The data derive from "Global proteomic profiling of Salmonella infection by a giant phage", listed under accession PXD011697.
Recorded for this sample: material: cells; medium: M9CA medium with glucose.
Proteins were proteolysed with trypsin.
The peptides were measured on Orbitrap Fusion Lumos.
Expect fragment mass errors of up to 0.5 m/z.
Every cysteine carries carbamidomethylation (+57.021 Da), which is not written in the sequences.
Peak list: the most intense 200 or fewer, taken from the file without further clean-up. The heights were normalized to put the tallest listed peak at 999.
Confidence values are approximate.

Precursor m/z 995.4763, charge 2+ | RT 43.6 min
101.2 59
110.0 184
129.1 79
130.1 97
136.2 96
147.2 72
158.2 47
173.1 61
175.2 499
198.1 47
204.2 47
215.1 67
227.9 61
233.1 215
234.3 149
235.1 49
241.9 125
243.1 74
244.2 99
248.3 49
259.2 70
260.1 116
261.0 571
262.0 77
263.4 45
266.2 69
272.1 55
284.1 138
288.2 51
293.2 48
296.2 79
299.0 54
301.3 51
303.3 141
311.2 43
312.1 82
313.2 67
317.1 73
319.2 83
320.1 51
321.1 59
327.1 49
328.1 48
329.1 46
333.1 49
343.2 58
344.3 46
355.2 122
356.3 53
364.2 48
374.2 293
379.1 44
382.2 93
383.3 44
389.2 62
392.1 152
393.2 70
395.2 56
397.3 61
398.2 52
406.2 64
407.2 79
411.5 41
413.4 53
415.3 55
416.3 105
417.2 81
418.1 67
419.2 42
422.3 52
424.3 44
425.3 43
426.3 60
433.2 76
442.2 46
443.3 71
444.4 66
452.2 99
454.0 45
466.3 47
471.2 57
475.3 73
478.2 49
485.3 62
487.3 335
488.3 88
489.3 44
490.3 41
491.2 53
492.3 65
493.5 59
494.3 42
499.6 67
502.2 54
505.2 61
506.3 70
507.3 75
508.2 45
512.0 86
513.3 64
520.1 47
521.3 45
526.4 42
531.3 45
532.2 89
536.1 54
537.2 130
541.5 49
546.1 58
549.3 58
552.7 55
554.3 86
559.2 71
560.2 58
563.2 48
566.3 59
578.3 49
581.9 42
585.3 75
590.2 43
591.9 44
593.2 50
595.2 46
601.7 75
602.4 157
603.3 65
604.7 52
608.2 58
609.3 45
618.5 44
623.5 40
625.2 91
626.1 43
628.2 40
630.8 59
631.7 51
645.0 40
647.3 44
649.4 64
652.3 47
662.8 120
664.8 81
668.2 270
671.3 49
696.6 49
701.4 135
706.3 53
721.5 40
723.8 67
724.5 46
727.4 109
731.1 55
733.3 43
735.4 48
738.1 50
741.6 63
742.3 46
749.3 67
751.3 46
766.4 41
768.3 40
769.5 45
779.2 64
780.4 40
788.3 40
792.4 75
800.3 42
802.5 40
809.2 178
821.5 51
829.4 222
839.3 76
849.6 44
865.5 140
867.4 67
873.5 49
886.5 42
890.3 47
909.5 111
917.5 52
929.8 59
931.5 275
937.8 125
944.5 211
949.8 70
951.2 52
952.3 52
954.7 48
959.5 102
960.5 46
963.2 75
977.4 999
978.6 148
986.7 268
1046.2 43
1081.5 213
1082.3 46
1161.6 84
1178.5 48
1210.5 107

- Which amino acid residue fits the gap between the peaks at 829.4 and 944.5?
  The difference is 115.1, which corresponds to aspartate (D), residue mass 115.0.

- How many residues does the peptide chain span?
  Peptide length = 16 residues.

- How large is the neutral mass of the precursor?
  Evaluating 2 × (m/z − 1.00728) gives 1988.938 Da.

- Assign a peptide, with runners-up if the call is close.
  MEIYENEHDQVDAIKR
Est. probability: 99%
Also possible: n/a

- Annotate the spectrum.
  * 110.0 = immonium H
* 136.2 = immonium Y
* 175.2 = y1
* 233.1 = a2
* 243.1 = b2-H2O
* 261.0 = b2
* 303.3 = y2
* 374.2 = b3
* 416.3 = y3
* 487.3 = y4
* 488.3 = y4 isotope
* 537.2 = b4
* 585.3 = y5-NH3
* 602.4 = y5
* 603.3 = y5 isotope
* 662.8 = y11++
* 701.4 = y6
* 727.4 = y12++
* 829.4 = y7
* 865.5 = y14++
* 909.5 = b7
* 944.5 = y8
* 986.7 = p-H2O++
* 1081.5 = y9
* 1161.6 = b9
* 1210.5 = y10

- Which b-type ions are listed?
  b2, b3, b4, b7 and b9.

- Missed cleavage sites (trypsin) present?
  1 left uncut: after K15.